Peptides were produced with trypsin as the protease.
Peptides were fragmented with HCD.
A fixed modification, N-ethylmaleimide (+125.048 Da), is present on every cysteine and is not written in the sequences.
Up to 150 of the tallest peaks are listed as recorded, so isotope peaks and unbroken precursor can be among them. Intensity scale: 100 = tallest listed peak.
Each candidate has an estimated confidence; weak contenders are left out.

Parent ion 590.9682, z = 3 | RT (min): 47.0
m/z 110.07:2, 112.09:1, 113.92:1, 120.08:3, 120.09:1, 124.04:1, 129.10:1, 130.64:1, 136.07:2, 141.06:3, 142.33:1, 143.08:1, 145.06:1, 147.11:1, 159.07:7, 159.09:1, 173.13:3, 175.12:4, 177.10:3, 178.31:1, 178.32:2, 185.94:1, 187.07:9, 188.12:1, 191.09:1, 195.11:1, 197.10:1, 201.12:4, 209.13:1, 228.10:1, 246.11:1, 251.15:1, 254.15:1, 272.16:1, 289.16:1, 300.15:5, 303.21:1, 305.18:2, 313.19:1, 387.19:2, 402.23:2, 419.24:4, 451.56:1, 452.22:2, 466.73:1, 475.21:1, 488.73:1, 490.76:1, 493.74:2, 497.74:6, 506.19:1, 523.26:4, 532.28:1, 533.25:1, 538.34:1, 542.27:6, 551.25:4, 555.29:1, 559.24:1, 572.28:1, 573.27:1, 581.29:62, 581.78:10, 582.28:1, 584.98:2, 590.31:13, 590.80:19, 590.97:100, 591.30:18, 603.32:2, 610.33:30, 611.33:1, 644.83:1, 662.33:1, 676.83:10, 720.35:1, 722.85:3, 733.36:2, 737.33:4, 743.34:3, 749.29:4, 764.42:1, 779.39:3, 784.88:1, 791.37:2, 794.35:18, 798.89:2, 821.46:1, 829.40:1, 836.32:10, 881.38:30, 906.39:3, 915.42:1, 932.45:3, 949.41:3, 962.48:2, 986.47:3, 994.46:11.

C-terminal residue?
R, arginine.

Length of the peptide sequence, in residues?
Residues: 16.

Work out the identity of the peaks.
175.12 y1 +R
419.24 y3 +IM
662.33 y6 +AGD
791.37 y7 +E
906.39 y8 +D
581.29 y10 2+ +VR
722.85 y13 2+ +PAD
779.39 y14 2+ +L
610.33 b6
555.29 b10 2+
676.83 b13 2+ +AGD
798.89 b15 2+ +IM
387.19 y7-H2O 2+
572.28 y10-H2O 2+
197.10 b2-NH3
590.97 precursor 3+
112.09 R-NH3 immonium
581.78 y10 2+ iso1
591.30 precursor 3+ iso1
611.33 b6 iso1

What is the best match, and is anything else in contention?
GRLPADVRDEAGDIMR 0.99

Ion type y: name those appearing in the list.
y1, y3, y6, y7, y8, y10, y13 and y14.